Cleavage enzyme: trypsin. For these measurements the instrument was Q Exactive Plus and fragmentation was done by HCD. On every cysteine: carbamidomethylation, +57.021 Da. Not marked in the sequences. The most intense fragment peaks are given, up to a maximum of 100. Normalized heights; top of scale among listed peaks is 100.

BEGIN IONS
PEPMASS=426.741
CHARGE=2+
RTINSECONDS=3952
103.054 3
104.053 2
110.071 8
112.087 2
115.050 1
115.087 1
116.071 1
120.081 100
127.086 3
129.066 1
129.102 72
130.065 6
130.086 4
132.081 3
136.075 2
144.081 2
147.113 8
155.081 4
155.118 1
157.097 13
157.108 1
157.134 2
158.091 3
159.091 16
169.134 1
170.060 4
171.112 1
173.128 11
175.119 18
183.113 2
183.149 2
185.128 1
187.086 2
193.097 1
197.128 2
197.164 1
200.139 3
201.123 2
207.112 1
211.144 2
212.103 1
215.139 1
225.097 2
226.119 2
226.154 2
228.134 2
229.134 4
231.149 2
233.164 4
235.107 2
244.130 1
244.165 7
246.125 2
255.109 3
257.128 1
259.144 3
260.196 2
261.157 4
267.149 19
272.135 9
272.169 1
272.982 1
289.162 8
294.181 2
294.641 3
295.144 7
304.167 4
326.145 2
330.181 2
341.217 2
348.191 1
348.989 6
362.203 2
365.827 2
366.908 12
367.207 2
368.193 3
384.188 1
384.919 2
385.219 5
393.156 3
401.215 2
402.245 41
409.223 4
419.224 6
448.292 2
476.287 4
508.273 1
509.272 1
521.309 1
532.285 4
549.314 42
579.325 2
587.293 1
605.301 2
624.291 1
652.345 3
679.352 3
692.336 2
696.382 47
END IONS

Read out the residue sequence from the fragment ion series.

Since the precursor at m/z 426.741 has charge 2+, its neutral mass is 851.467 Da.

y ions, from the C-terminus, starting at water plus a proton (19.018):
y1 175.119: +156.101 = R
y2 289.162: +114.043 = N
y3 402.245: +113.083 = L/I
y4 549.314: +147.069 = F
y5 696.382: +147.068 = F
From the last y ion to the intact peptide (MH+): 156.09 = perhaps R, or G + V (order unknown)

b-ion series, N-terminus onward, starting at 1.007 (a proton):
b 157.097: +156.090 = perhaps R, or G + V (order unknown)
b 304.167: +147.070 = F

Putting the steps together: (156.090 Da)FFLNR. This is not a full sequence. L = Leu or Ile.

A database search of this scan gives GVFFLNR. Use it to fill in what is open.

156.090 = GV (calculated 156.090)
Peptide mass: 851.465 Da (calculated).

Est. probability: 95%
Ions assigned:
| m/z | ion |
|---|---|
| 112.087 | Imm-R-NH3 |
| 120.081 | Imm-F |
| 129.102 | a2 |
| 157.097 | b2 |
| 157.108 | y1-H2O |
| 158.091 | y1-NH3 |
| 175.119 | y1 |
| 200.139 | int. LN-CO |
| 228.134 | int. LN |
| 233.164 | int. FL-CO |
| 261.157 | int. FL |
| 267.149 | int. FF-CO |
| 272.135 | y2-NH3 |
| 289.162 | y2 |
| 295.144 | int. FF |
| 304.167 | b3 |
| 385.219 | y3-NH3 |
| 402.245 | y3 |
| 532.285 | y4-NH3 |
| 549.314 | y4 |
| 679.352 | y5-NH3 |
| 696.382 | y5 |